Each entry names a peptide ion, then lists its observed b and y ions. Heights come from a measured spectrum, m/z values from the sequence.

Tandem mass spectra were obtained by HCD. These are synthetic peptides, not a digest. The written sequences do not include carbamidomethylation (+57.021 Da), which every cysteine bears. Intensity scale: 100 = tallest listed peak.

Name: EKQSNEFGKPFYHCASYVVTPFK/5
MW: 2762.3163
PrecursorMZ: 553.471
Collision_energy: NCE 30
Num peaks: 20
147.113 29 y1
196.121 4 y3^2+
246.644 10 y4^2+
258.145 6 b2
294.143 5 b5^2+
294.181 28 y2
386.203 5 b3
391.234 100 y3
473.235 3 b4
492.282 76 y4
572.613 5 y14^3+
584.931 8 b14^3+
591.350 60 y5
608.611 14 b15^3+
637.621 26 b16^3+
716.321 9 b6
796.878 6 b13^2+
920.411 5 b8
955.928 13 b16^2+
1037.460 12 b17^2+

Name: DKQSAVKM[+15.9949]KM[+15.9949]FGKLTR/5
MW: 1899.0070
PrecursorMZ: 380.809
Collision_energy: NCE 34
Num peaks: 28
175.119 75 y1
195.129 10 y3^2+
230.114 4 b4^2+
244.129 28 b2
259.176 9 y4^2+
276.167 100 y2
287.687 20 y5^2+
290.162 1 y7^3+
315.166 1 b6^2+
332.860 2 y8^3+
361.221 38 y6^2+
372.188 25 b3
389.251 92 y3
424.570 27 y10^3+
434.739 14 y7^2+
457.593 16 y11^3+
459.220 24 b4
481.272 6 y12^3+
498.787 14 y8^2+
510.283 4 y13^3+
516.779 2 b9^2+
517.346 14 y4
530.257 10 b5
574.367 34 y5
629.325 3 b6
636.352 6 y10^2+
721.436 16 y6
868.471 4 y7

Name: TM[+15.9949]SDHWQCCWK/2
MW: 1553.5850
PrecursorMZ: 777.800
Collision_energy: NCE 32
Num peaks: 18
147.113 73 y1
249.090 45 b2
333.192 74 y2
493.223 53 y3
531.692 11 b8^2+
552.729 37 y7^2+
588.208 32 b5
610.242 16 y8^2+
653.253 73 y4
653.758 51 y9^2+
727.276 13 y10^2+
774.288 30 b6
781.312 45 y5
902.346 26 b7
967.391 100 y6
1062.377 16 b8
1104.450 43 y7
1306.509 34 y9

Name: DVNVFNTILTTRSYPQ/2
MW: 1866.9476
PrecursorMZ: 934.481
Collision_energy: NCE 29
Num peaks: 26
147.076 9 y1
215.103 12 b2
244.129 100 y2
329.146 57 b3
407.193 4 y3
428.214 31 b4
494.225 1 y4
575.282 7 b5
650.326 7 y5
689.325 2 b6
731.388 1 b13^2+
751.373 12 y6
790.373 6 b7
852.421 28 y7
903.457 2 b8
965.505 44 y8
1016.541 2 b9
1078.589 19 y9
1179.637 18 y10
1293.680 29 y11
1374.738 4 b12
1440.748 37 y12
1461.770 4 b13
1539.817 3 y13
1624.833 42 b14
1653.859 1 y14

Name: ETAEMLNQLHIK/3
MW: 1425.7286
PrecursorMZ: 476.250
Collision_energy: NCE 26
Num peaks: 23
147.113 15 y1
199.132 1 y3^2+
231.098 5 b2
255.674 2 y4^2+
260.197 14 y2
302.135 3 b3
319.703 2 y5^2+
376.724 25 y6^2+
397.256 18 y3
431.177 2 b4
433.266 56 y7^2+
498.787 100 y8^2+
510.340 18 y4
562.218 3 b5
563.308 43 y9^2+
598.826 62 y10^2+
638.398 17 y5
649.350 7 y11^2+
675.302 1 b6
752.441 46 y6
865.525 19 y7
996.566 7 y8
1125.609 1 y9

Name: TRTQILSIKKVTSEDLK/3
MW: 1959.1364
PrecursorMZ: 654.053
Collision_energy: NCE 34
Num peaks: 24
147.113 100 y1
244.135 25 b4^2+
260.197 72 y2
357.219 14 b6^2+
375.224 14 y3
460.258 9 y8^2+
487.262 21 b4
504.266 9 y4
524.306 11 y9^2+
585.372 19 b10^2+
591.298 9 y5
600.346 27 b5
634.906 25 b11^2+
685.430 12 b12^2+
692.346 30 y6
713.430 17 b6
791.415 39 y7
800.462 32 b7
850.981 34 b15^2+
907.523 11 b16^2+
913.547 34 b8
919.509 31 y8
1041.641 23 b9
1047.604 10 y9